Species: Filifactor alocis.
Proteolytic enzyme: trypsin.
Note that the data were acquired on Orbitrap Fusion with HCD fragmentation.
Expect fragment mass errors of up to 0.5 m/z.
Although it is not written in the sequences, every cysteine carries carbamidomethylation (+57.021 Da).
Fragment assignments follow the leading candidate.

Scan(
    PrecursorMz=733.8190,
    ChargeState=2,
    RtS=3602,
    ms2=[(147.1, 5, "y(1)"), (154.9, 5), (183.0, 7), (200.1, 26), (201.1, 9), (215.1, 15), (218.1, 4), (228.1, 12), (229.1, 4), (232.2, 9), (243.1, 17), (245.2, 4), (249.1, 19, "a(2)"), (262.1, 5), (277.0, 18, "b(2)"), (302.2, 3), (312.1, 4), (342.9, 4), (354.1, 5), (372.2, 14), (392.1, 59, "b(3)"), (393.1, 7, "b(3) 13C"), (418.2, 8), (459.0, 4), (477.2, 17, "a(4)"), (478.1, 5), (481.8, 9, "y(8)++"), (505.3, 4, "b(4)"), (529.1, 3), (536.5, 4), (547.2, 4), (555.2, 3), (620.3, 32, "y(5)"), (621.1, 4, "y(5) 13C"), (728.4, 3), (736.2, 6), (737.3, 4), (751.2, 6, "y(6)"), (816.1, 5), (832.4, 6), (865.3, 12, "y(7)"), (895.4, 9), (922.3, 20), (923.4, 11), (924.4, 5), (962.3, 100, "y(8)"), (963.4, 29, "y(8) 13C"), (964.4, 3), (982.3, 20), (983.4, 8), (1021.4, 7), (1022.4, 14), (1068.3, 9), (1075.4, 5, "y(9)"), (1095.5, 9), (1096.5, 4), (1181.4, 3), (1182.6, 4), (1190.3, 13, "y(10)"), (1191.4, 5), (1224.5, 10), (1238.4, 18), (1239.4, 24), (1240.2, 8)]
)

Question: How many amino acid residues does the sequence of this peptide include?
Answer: Residues: 12.

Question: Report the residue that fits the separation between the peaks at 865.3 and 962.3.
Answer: The interval measures 97.0 and matches proline (P), residue mass 97.1.

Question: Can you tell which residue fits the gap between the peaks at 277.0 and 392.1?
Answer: Delta = 115.1; match: aspartate (D) (residue mass 115.0).

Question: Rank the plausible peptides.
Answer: {"FEDIPNMPCSEK": 0.99}